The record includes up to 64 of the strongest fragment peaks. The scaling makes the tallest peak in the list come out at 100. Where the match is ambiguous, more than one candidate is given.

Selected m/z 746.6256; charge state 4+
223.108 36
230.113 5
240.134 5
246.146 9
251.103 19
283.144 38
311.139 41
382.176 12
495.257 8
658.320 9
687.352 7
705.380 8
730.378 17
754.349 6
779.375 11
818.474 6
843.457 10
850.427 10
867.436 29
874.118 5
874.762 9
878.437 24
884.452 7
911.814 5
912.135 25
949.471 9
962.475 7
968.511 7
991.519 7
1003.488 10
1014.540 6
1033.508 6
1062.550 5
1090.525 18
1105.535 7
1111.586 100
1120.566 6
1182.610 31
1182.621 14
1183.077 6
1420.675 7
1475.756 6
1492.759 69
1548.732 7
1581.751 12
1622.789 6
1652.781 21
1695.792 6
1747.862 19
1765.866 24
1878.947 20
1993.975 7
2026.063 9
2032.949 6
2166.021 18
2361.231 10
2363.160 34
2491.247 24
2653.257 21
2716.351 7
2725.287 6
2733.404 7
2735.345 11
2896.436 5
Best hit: SYIEKPNC[Carbamidomethyl]IILAISPANQDLATSDAIK with a potassium ion in place of a proton (+37.956 Da) (unlocalised) (prob. 40%)
Neutral mass: 2982.473 Da
Identified fragments: a2 at 223.108, y22 at 2363.160, y17 at 1765.866, y23 at 2491.247, b24 at 2653.257, y16 at 1652.781, y18 at 1878.947, b2 at 251.103, y17-H2O at 1747.862, b19 at 2166.021, y15 at 1581.751, y7 at 705.380, b9 at 1105.535, y25 at 2733.404, y25-NH3 at 2716.351, y8 at 818.474, y25 3+ at 911.814, y26 at 2896.436, y24 3+ at 874.118

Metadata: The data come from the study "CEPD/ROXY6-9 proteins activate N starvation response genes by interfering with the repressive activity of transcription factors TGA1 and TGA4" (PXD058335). Sample source (organism): Arabidopsis thaliana. Roots labeled with 150 µM biotin for 1 h; streptavidin bead enrichment of biotinylated proteins, SDS-PAGE in-gel trypsin digest, C18 StageTip cleanup; nanoLC-MS/MS on Q Exactive HF, DDA top10 HCD. Sample conditions: strain: Col-0; material: root; treatment: biotin 150 µM, 1 h; extract: streptavidin pull-down of biotinylated proteins. Enzymatic digestion was performed using trypsin. The instrument in this experiment was Q Exactive HF. Fragment m/z values are singly charged equivalents where a charge could be assigned, and as recorded otherwise.